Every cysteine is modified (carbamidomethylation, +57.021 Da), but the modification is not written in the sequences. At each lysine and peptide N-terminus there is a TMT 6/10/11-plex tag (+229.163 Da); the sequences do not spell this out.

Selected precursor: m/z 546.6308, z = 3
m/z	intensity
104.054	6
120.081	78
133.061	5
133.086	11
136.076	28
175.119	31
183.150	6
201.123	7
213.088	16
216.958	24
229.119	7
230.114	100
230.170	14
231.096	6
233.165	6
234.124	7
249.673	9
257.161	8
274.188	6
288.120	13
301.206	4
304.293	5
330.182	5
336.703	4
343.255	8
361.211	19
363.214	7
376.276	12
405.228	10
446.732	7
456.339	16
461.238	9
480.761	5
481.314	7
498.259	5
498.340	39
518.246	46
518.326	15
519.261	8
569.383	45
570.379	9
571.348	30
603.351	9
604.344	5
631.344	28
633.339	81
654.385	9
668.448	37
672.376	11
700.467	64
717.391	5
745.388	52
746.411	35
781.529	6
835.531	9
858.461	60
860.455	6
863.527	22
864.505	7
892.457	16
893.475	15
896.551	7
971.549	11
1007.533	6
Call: ACGLNFIDLMVR, probability 99%
Modified residues: only the fixed ones; Formula: C69[13C]4H121N18[15N]O19S2; Monoisotopic mass: 1636.8632 Da; Error: +4.5 ppm; Intensity explained: 30%; Backbone bonds with an ion: 9 of 11; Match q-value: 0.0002; Protein's organism: Rattus norvegicus; Order not fixed by the main ion series: G3-L4, D8-L9
Peak assignments:
104.054	6	imm(M)
120.081	78	imm(F)
133.061	5	unknown
133.086	11	unknown
136.076	28	unknown
175.119	31	y1+
183.150	6	unknown
201.123	7	unknown
213.088	16	unknown
216.958	24	unknown
229.119	7	unknown
230.114	100	unknown
230.170	14	intact tag
231.096	6	unknown
233.165	6	unknown
234.124	7	unknown
249.673	9	unknown
257.161	8	y2-NH3+
274.188	6	y2+
288.120	13	unknown
301.206	4	b1+
304.293	5	unknown
330.182	5	unknown
336.703	4	unknown
343.255	8	unknown
361.211	19	unknown
363.214	7	unknown
376.276	12	unknown
405.228	10	y3+
446.732	7	unknown
456.339	16	unknown
461.238	9	b2+
480.761	5	unknown
481.314	7	unknown
498.259	5	unknown
498.340	39	unknown
518.246	46	unknown
518.326	15	unknown
519.261	8	unknown
569.383	45	unknown
570.379	9	unknown
571.348	30	unknown
603.351	9	a4+
604.344	5	unknown
631.344	28	b4+
633.339	81	y5+
654.385	9	unknown
668.448	37	unknown
672.376	11	unknown
700.467	64	unknown
717.391	5	a5+
745.388	52	b5+
746.411	35	unknown
781.529	6	unknown
835.531	9	unknown
858.461	60	unknown
860.455	6	unknown
863.527	22	unknown
864.505	7	unknown
892.457	16	b6+
893.475	15	unknown
896.551	7	unknown
971.549	11	unknown
1007.533	6	y8+
Probably co-isolated: MPITADLVAPILR, 3+, precursor 547.00. Ions: y4+ at 498.340, b3+ at 571.348, y6+ at 668.448, y7+ at 781.529, b6+ at 858.461, y8+ at 896.551, b7+ at 971.549

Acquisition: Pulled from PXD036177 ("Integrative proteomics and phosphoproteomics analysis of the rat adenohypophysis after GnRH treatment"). The sample analysed here came from Rattus norvegicus. The sample: material: adenohypophysis; multiplexed conditions: negative control and GnRH (gonadorelin) treated. Digestion enzyme: trypsin. The spectra come from Q Exactive HF, and fragmentation was by HCD.